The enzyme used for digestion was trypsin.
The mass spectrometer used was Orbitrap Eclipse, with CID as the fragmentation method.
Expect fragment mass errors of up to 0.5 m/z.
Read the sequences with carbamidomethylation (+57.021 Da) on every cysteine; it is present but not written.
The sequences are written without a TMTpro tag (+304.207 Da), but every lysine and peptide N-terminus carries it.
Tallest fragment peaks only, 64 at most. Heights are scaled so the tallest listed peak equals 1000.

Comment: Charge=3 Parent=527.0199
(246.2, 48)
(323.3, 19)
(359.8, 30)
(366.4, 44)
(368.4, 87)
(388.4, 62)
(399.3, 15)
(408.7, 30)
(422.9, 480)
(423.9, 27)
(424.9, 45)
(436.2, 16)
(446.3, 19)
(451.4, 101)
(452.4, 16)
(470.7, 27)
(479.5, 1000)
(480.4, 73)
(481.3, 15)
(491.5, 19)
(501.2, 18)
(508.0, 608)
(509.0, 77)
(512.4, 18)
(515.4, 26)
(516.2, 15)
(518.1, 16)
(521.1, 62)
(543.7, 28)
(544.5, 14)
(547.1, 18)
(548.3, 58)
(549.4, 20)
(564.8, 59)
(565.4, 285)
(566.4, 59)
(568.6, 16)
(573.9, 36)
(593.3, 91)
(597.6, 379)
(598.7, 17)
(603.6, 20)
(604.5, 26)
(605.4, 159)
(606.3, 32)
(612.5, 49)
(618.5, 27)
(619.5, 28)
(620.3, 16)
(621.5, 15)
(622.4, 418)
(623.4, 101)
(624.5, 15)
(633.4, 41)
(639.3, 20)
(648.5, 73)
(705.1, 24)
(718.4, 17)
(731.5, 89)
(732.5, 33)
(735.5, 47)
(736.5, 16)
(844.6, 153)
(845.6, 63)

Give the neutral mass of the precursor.
Using (m/z − 1.00728) × 3, the mass is 1578.038 Da.

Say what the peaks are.
b(6)^2: 479.5
b(7)^2: 508.0
b(5)^2: 422.9
y(3): 622.4
y(2): 565.4
y(3)-NH3: 605.4
b(5): 844.6
y(1): 451.4
y(3)+i: 623.4
b(4): 731.5
y(4)^2: 368.4
b(5)+i: 845.6
y(2)+i: 566.4
y(4): 735.5
y(5)^2: 424.9
b(4)^2: 366.4
b(4)+i: 732.5
y(3)-NH3+i: 606.3
b(3): 618.5
y(1)+i: 452.4
y(4)+i: 736.5

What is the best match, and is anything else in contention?
- TVIILIGNK (prob. 99%)

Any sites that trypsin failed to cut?
Zero missed sites.

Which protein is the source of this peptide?
Ras-related protein Rab-14 (RAB14, P61106), residues 117 to 125.

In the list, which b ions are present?
b3, b4, b5, b6 and b7.

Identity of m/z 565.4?
At m/z 565.4 the ion is y(2), which denotes the last 2 residues (NK), charge 1+.